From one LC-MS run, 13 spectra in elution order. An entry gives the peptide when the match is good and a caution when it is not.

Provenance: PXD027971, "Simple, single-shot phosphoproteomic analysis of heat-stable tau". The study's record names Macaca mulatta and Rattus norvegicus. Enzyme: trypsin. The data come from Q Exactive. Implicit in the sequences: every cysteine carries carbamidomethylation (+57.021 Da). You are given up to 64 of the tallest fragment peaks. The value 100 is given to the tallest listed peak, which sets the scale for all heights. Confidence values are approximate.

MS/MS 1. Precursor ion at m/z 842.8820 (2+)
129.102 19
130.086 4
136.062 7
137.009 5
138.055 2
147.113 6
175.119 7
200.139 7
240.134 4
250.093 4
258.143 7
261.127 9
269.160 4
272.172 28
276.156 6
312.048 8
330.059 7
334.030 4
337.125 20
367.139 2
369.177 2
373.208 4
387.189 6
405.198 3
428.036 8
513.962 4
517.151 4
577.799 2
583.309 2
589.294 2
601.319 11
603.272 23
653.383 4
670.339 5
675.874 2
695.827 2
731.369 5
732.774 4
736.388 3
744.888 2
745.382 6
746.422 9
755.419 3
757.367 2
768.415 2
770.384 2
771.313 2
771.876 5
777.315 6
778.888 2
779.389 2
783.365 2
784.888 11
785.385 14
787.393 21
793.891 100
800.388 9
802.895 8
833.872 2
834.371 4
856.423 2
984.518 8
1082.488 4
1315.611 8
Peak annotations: 175.119 is y1 +R | 272.172 is y2 +P | 589.294 is y5 +STE | 787.393 is y7 +PT | 1082.488 is y9 +KS[+79.9663] | 603.272 is b5 | 731.369 is b6 +K | 856.423 is y8-H3PO4 | 984.518 is y9-H3PO4 | 800.388 is b7-H3PO4 | 1315.611 is b12-H3PO4 | 793.891 is prec-H3PO4(2+) | 833.872 is prec-H2O(2+) | 834.371 is prec-NH3(2+) | 387.189 is internal-PTST
Peptide call: TRETDKS[+79.9663]PTSTEPR 90%
Theoretical neutral mass: 1683.7465 Da
Mass error: +1.7 ppm

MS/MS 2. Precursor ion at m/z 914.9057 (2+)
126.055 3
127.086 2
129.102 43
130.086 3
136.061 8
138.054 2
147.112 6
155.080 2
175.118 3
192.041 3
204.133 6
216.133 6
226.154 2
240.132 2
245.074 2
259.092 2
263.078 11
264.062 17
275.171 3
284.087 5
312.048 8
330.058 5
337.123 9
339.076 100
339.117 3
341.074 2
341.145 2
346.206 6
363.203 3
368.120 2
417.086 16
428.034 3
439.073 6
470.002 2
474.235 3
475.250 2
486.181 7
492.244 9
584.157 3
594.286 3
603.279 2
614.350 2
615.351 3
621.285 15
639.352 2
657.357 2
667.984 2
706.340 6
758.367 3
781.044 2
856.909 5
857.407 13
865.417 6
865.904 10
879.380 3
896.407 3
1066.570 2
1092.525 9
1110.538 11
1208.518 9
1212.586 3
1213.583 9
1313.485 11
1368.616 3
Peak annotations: 147.112 is y1 +K | 204.133 is y2 +G | 275.171 is y3 +A | 346.206 is y4 +A | 475.250 is y5 +E | 758.367 is y8 +GPE | 1208.518 is y12 | 363.203 is b3 +FSK | 492.244 is b4 +E | 621.285 is b5 +E | 129.102 is y1-H2O | 130.086 is y1-NH3 | 1110.538 is y12-H3PO4 | 1368.616 is y14-H3PO4 | 474.235 is b4-H2O | 603.279 is b5-H2O | 865.904 is prec-H3PO4(2+)
Peptide call: FSKEEPVSS[+79.9663]GPEEAAGK 55%; else FSKEEPVS[+79.9663]SGPEEAAGK 45%

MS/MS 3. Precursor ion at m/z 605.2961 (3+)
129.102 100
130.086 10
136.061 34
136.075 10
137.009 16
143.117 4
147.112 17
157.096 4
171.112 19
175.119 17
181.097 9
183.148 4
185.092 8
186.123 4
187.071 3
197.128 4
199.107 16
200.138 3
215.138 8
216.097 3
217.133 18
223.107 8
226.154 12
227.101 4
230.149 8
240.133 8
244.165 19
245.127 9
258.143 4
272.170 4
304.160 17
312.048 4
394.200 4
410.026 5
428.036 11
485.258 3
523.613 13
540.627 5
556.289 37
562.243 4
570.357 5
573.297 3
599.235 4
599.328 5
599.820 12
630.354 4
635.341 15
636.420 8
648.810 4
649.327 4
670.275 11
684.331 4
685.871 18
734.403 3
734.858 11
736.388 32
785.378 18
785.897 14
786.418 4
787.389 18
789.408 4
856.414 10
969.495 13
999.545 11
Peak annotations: 175.119 is y1 +R | 304.160 is y2 +E | 562.243 is y4 +EE | 787.389 is y6 +PK | 394.200 is y6(2+) | 648.810 is y10(2+) | 684.331 is y11(2+) +A | 734.858 is y12(2+) +T | 785.378 is y13(2+) +T | 245.127 is b2 +FP | 856.414 is y7-H3PO4 | 969.495 is y8-H3PO4 | 485.258 is y8-H3PO4(2+) | 599.820 is y10-H3PO4(2+) | 635.341 is y11-H3PO4(2+) | 685.871 is y12-H3PO4(2+) | 736.388 is y13-H3PO4(2+) | 217.133 is a2
Peptide call: FPTTATKIS[+79.9663]PKEEER 99%
Theoretical neutral mass: 1812.8659 Da
Mass error: +0.3 ppm

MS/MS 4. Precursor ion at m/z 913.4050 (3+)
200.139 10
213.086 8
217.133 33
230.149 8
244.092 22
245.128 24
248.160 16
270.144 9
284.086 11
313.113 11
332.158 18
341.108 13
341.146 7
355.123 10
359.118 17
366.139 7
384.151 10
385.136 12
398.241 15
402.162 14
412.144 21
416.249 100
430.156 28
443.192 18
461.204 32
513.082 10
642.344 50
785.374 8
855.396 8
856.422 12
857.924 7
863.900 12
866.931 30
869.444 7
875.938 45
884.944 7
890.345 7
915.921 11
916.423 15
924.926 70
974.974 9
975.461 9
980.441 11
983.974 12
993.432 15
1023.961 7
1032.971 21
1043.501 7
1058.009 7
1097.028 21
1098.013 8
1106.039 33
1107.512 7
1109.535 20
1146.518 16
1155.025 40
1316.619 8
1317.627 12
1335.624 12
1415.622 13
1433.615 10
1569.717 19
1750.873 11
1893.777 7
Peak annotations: 248.160 is y2 +TK | 416.249 is y4 +PA | 642.344 is y6 +PE | 993.432 is y9 +PSS[+79.9663] | 924.926 is y17(2+) | 1032.971 is y19(2+) +SE | 1155.025 is y21(2+) +PF | 244.092 is b3 +GEG | 359.118 is b4 +D | 430.156 is b5 +A | 890.345 is b9 | 230.149 is y2-H2O | 398.241 is y4-H2O | 1750.873 is y17-H3PO4 | 875.938 is y17-H3PO4(2+) | 915.921 is y17-H2O(2+) | 980.441 is y18-H2O(2+) | 983.974 is y19-H3PO4(2+) | 1023.961 is y19-H2O(2+) | 1106.039 is y21-H3PO4(2+) | 1146.518 is y21-NH3(2+) | 341.108 is b4-H2O | 412.144 is b5-H2O | 402.162 is a5 | 217.133 is internal-PF-CO | 245.128 is internal-PF | 270.144 is internal-PAT | 332.158 is internal-PFS | 341.146 is internal-GDAP | 461.204 is internal-PFSE | 916.423 is y17-H2O(2+) isotope
Peptide call: GEGDAPFSEPGTTNTQRPSS[+79.9663]PEPATK 75%; else GEGDAPFSEPGTTNTQRPS[+79.9663]SPEPATK 15%

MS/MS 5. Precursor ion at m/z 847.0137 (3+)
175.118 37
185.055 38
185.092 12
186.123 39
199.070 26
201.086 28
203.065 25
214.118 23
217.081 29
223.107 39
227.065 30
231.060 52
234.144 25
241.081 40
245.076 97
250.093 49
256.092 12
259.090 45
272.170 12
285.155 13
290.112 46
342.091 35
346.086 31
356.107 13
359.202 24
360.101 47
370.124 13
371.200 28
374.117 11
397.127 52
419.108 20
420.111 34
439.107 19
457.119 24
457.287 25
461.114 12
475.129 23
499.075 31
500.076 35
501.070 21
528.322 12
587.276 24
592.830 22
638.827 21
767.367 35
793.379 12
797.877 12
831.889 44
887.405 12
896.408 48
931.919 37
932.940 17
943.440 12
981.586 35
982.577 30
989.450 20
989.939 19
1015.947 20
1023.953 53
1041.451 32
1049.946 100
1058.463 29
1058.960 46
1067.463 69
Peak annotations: 234.144 is y2 +SK | 371.200 is y3 +H | 587.276 is y5 +SE | 767.367 is y12(2+) | 831.889 is y13(2+) +E | 896.408 is y14(2+) +E | 931.919 is y15(2+) +A | 989.450 is y16(2+) +D | 887.405 is y14-H2O(2+) | 1023.953 is y17-H3PO4(2+) | 1067.463 is y18-H3PO4(2+) | 290.112 is b3-H2O
Peptide call: GSYSS[+79.9663]DAEEEEYRQQLSEHSK 90%; else GSYS[+79.9663]SDAEEEEYRQQLSEHSK 5%
Theoretical neutral mass: 2538.0184 Da
Mass error: +0.3 ppm

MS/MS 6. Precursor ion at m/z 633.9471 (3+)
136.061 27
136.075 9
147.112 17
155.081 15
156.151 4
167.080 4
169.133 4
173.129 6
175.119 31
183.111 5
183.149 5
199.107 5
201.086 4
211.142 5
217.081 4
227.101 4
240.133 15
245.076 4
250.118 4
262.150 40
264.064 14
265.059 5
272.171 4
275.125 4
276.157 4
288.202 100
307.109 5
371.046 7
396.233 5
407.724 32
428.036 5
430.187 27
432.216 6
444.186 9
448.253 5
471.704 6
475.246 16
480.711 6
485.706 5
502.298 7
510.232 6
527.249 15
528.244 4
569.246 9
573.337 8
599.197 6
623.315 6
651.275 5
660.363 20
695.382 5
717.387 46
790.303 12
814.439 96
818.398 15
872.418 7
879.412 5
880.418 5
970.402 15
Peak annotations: 175.119 is y1 +R | 288.202 is y2 +I | 502.298 is y4 +VD | 573.337 is y5 +A | 660.363 is y6 +S | 717.387 is y7 +G | 814.439 is y8 +P | 407.724 is y8(2+) | 211.142 is b2 +LP | 623.315 is b8-H3PO4 | 790.303 is b9-H3PO4 | 183.149 is a2 | 155.081 is internal-PG | 199.107 is internal-PT | 265.059 is internal-PS[+79.9663]
Peptide call: LPS[+79.9663]GSGAAS[+79.9663]PTPGSAVDIR 50%; else LPSGS[+79.9663]GAAS[+79.9663]PTPGSAVDIR 45%

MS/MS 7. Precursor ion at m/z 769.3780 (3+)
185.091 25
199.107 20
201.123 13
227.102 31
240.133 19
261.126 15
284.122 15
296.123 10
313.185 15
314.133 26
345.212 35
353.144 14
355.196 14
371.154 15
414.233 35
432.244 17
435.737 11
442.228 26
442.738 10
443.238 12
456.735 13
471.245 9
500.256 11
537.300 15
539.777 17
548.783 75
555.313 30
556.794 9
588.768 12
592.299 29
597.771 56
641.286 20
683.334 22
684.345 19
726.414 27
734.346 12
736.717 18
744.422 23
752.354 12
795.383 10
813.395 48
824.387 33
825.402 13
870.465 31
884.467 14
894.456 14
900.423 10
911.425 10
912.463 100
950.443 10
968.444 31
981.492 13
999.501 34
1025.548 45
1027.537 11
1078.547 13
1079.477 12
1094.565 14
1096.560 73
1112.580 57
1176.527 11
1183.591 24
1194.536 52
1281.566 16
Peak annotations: 345.212 is y3 +PTK | 824.387 is y7 | 911.425 is y8 +S | 968.444 is y9 +G | 1194.536 is y11 +PE | 597.771 is y11(2+) | 1281.566 is y12 +S | 641.286 is y12(2+) | 185.091 is b2 +SP | 314.133 is b3 +E | 442.228 is b4 +K | 555.313 is b5 +I | 813.395 is b7 +EE | 912.463 is b8 +V | 456.735 is b8(2+) | 1025.548 is b9 +L | 1112.580 is b10 +S | 556.794 is b10(2+) | 414.233 is y4-H3PO4 | 726.414 is y7-H3PO4 | 870.465 is y9-H3PO4 | 435.737 is y9-H3PO4(2+) | 999.501 is y10-H3PO4 | 1079.477 is y10-H2O | 500.256 is y10-H3PO4(2+) | 1096.560 is y11-H3PO4 | 1176.527 is y11-H2O | 548.783 is y11-H3PO4(2+) | 588.768 is y11-H2O(2+) | 1183.591 is y12-H3PO4 | 592.299 is y12-H3PO4(2+) | 296.123 is b3-H2O | 537.300 is b5-H2O | 795.383 is b7-H2O | 894.456 is b8-H2O | 1094.565 is b10-H2O | 825.402 is b16-NH3(2+) | 884.467 is a8 | 736.717 is prec-H3PO4(3+) | 199.107 is internal-PT | 201.123 is internal-LS | 227.102 is internal-PE | 284.122 is internal-PEG | 313.185 is internal-PSK | 355.196 is internal-PEK | 371.154 is internal-SPEG | 471.245 is internal-IEEV
Peptide call: SPEKIEEVLSPEGSPSKS[+79.9663]PTK 40%; else SPEKIEEVLSPEGS[+79.9663]PSKSPTK 30%; else SPEKIEEVLSPEGSPS[+79.9663]KSPTK 25%

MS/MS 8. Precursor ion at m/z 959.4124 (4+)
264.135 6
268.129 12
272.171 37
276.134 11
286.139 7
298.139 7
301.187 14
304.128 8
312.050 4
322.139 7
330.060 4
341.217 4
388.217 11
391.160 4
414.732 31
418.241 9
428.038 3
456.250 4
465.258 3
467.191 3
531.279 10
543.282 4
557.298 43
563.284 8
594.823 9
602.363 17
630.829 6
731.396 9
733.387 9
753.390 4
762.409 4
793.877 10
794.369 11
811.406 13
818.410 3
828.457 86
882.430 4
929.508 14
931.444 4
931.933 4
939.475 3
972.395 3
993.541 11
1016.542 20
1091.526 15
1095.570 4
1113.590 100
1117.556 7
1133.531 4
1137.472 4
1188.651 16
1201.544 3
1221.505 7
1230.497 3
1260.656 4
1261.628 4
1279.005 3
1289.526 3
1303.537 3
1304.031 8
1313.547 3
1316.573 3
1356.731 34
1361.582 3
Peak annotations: 418.241 is y3 +KDR | 602.363 is y5 +AI | 731.396 is y6 +E | 828.457 is y7 +P | 414.732 is y7(2+) | 929.508 is y8 +T | 465.258 is y8(2+) | 1016.542 is y9 +S | 1113.590 is y10 +P | 557.298 is y10(2+) | 1260.656 is y11 +F | 630.829 is y11(2+) | 276.134 is b3 +GFA | 391.160 is b4 +D | 456.250 is y8-H2O(2+) | 1095.570 is y10-H2O | 268.129 is internal-PST-H2O | 286.139 is internal-PST | 298.139 is internal-PEA
Peptide call: GFADSLEQTNHEKDSESS[+79.9663]NDDTSFPSTPEAIKDR 20%; else GFADS[+79.9663]LEQTNHEKDSESSNDDTSFPSTPEAIKDR 15%; else GFADSLEQTNHEKDSES[+79.9663]SNDDTSFPSTPEAIKDR 15%; else GFADSLEQTNHEKDS[+79.9663]ESSNDDTSFPSTPEAIKDR 15%

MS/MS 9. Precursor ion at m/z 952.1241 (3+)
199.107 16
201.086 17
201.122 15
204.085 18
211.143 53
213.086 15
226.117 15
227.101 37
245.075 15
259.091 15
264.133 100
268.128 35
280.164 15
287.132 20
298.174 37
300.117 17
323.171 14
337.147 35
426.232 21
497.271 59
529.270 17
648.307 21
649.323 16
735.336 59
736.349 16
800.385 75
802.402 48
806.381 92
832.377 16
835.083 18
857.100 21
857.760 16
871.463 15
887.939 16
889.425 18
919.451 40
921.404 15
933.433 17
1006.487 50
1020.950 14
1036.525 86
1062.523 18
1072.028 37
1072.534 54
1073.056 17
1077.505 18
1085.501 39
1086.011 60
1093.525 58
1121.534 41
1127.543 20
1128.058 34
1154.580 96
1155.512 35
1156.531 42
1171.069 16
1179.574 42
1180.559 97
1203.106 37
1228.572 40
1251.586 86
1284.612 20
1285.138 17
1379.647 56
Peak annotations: 648.307 is y5 | 735.336 is y6 +S | 806.381 is y7 +A | 919.451 is y8 +L | 1006.487 is y9 +S | 1093.525 is y10 +S | 1180.559 is y11 +S | 1251.586 is y12 +A | 1379.647 is y13 +Q | 1085.501 is y20(2+) | 1228.572 is y23(2+) +SQA | 1285.138 is y24(2+) +L | 889.425 is y25(3+) +P | 802.402 is b15(2+) | 287.132 is y2-NH3 | 887.939 is y17-H3PO4(2+) | 1036.525 is y20-H3PO4(2+) | 1072.028 is y21-H3PO4(2+) | 1179.574 is y23-H3PO4(2+) | 268.128 is b3-H2O | 199.107 is internal-TP | 201.122 is internal-LS | 211.143 is internal-PL | 280.164 is internal-PLS-H2O | 298.174 is internal-PLS | 426.232 is internal-PLSQ | 497.271 is internal-PLSQA | 1072.534 is y21-H3PO4(2+) isotope | 1086.011 is y20(2+) isotope
Peptide call: STPLSQAPSLS[+79.9663]PTKQASSSLASMNVER 95%
Theoretical neutral mass: 2853.3580 Da
Mass error: -2.6 ppm

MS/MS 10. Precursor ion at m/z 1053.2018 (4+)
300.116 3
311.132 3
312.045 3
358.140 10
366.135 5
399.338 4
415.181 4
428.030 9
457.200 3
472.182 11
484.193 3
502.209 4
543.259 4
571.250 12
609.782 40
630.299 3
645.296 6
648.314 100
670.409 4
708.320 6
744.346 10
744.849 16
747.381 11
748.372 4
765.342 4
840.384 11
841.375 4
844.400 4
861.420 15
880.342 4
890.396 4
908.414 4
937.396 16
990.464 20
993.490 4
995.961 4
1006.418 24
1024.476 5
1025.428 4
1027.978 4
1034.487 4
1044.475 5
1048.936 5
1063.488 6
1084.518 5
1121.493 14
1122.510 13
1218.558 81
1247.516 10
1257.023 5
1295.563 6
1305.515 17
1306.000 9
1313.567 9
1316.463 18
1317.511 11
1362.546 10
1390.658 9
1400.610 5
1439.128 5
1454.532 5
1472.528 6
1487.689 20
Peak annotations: 648.314 is y6 | 747.381 is y7 +V | 861.420 is y8 +N | 990.464 is y9 +E | 1121.493 is y10 +M | 1218.558 is y11 +P | 609.782 is y11(2+) | 645.296 is y12(2+) +A | 1390.658 is y13 +T | 1487.689 is y14 +P | 744.346 is y14(2+) | 708.320 is b6 | 765.342 is b7 +G | 937.396 is b9 +GD | 1316.463 is b12 +S[+79.9663]PD | 1305.515 is b23(2+) | 630.299 is y6-H2O | 844.400 is y8-NH3 | 1439.128 is y26-NH3(2+) | 1006.418 is b10-H3PO4 | 1472.528 is b14-H3PO4 | 1048.936 is prec-NH3(4+) | 300.116 is internal-PDS | 358.140 is internal-PME | 415.181 is internal-PSTE | 472.182 is internal-PMEN | 502.209 is internal-PSTES | 571.250 is internal-PMENV | 744.849 is y14(2+) isotope
Peptide call: SVYSDRGGDS[+79.9663]PDSS[+79.9663]PEEQKSVIEIPTAPMENVPSTESK 65%; else SVYSDRGGDS[+79.9663]PDS[+79.9663]SPEEQKSVIEIPTAPMENVPSTESK 10%; else SVYSDRGGDS[+79.9663]PDSSPEEQKS[+79.9663]VIEIPTAPMENVPSTESK 10%

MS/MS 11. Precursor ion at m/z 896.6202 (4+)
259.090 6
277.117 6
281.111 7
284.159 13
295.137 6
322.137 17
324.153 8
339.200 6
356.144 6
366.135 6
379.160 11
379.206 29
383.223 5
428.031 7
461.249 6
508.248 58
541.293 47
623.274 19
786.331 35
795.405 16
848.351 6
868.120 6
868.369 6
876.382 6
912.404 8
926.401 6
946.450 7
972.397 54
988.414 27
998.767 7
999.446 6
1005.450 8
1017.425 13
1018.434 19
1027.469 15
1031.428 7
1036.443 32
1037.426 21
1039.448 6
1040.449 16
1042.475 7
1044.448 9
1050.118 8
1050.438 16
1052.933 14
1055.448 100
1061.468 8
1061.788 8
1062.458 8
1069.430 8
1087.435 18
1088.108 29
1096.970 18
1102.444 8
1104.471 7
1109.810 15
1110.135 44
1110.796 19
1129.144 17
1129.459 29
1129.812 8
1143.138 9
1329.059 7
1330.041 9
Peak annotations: 379.206 is y3 +FGR | 508.248 is y4 +E | 623.274 is y5 +D | 786.331 is y6 +Y | 972.397 is y8 +GE | 1087.435 is y9 +D | 1088.108 is y27(3+) | 322.137 is b3 +TGY | 379.160 is b4 +G | 1039.448 is b10 | 1069.430 is y9-H2O | 988.414 is y16-H3PO4(2+) | 1052.933 is y17-H3PO4(2+) | 1027.469 is b18-H2O(2+)
Peptide call: TGYGGGFNERENVEYIEREES[+79.9663]DGEYDEFGR 90%
Theoretical neutral mass: 3582.4485 Da
Mass error: +0.9 ppm

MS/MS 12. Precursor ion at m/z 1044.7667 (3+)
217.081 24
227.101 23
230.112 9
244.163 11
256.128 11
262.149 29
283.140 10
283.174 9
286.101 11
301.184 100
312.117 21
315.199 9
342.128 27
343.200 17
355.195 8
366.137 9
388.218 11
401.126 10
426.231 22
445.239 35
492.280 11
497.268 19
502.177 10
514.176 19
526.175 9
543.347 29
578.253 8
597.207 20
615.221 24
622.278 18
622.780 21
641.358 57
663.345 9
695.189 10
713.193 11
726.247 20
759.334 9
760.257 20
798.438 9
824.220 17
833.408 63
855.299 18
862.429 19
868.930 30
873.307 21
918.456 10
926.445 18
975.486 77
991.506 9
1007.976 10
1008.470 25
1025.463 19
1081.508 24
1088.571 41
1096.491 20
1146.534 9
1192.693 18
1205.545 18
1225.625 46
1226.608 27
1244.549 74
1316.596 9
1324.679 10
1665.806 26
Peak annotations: 301.184 is y3 +PGK | 388.218 is y4 +S | 445.239 is y5 +G | 641.358 is y7 +PV | 918.456 is y10 +GGY | 975.486 is y11 +G | 1088.571 is y12 +L | 1225.625 is y13 +H | 1324.679 is y14 +V | 1665.806 is y17 +PED | 833.408 is y17(2+) | 868.930 is y18(2+) +A | 926.445 is y19(2+) +D | 1007.976 is y20(2+) +Y | 1081.508 is y21(2+) +F | 713.193 is b6 | 283.174 is y3-H2O | 312.117 is b3-H3PO4 | 514.176 is b5-H3PO4 | 615.221 is b6-H3PO4 | 695.189 is b6-H2O | 824.220 is b7-H2O | 873.307 is b8-H3PO4 | 217.081 is internal-ES | 227.101 is internal-PE | 342.128 is internal-PED | 578.253 is internal-PEDVH
Peptide call: [+42.0106]-AS[+79.9663]ESDTEEFYDAPEDVHLGGGYPVGSPGK 50%; else [+42.0106]-ASES[+79.9663]DTEEFYDAPEDVHLGGGYPVGSPGK 45%

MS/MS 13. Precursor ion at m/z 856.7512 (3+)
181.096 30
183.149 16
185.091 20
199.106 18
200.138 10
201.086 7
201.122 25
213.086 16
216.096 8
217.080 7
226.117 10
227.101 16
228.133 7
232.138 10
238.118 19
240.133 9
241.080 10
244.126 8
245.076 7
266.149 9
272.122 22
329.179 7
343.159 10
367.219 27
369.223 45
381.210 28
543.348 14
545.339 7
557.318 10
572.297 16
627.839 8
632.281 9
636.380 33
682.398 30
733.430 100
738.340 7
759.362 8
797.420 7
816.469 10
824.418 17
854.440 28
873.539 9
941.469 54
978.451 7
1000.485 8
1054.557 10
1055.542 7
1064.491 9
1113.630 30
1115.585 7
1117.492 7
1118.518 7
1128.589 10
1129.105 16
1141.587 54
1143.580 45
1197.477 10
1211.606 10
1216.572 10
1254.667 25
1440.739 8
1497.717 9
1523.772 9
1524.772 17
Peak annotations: 232.138 is y2 +GR | 545.339 is y5 +SII | 682.398 is y6 +H | 797.420 is y7 +D | 854.440 is y8 +G | 941.469 is y9 +S | 1054.557 is y10 +L | 1141.587 is y11 +S | 1254.667 is y12 +I | 627.839 is y12(2+) | 272.122 is b3 +DGV | 343.159 is b4 +A | 1197.477 is b11-H2O | 1216.572 is b12-H3PO4 | 244.126 is a3 | 228.133 is internal-GVA
Peptide call: DGVAKVS[+79.9663]FEDSVISLSGDHSIIGR 70%; else DGVAKVSFEDS[+79.9663]VISLSGDHSIIGR 20%